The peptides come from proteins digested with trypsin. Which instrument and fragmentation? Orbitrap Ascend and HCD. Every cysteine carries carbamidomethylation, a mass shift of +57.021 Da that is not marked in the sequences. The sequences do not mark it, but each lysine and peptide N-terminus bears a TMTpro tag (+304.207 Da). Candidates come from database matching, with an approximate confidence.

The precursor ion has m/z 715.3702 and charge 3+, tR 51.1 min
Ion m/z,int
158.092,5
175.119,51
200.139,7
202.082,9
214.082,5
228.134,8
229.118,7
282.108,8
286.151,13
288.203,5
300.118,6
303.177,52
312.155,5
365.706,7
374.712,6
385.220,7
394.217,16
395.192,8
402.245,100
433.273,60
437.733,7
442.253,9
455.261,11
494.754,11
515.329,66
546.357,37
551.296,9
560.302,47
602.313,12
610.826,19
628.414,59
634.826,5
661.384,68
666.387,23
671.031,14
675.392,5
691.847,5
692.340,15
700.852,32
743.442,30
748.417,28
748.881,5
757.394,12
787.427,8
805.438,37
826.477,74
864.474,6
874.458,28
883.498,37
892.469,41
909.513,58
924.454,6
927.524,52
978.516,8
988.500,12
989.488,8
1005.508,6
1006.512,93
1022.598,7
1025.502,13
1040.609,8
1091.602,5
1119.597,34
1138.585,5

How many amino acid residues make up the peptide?
A total of 16 residues.

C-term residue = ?
Arginine, R.

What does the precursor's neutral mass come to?
Multiplying (m/z − 1.00728) by 3 gives a neutral mass of 2143.089 Da.

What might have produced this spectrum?
QIDSGSNLTT[+79.9663]DLIVQR [99%]

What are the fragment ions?
158.09,y1-NH3
175.12,y1
200.14,internal NL-CO
202.08,internal SN
228.13,internal NL
229.12,internal ID
286.15,y2-NH3
303.18,y2
385.22,y3-NH3
402.25,y3
433.27,b1
515.33,y4
546.36,b2
628.41,y5
661.38,b3
743.44,y6
748.42,b4
787.43,b5-H2O
805.44,b5
826.48,y7-H3PO4
864.47,a6
874.46,b6-H2O
892.47,b6
924.45,y7
927.52,y8-H3PO4
978.52,a7
988.50,b7-H2O
989.49,b7-NH3
1006.51,b7
1025.50,y8
1040.61,y9-H3PO4
1091.60,a8
1119.60,b8
1138.59,y9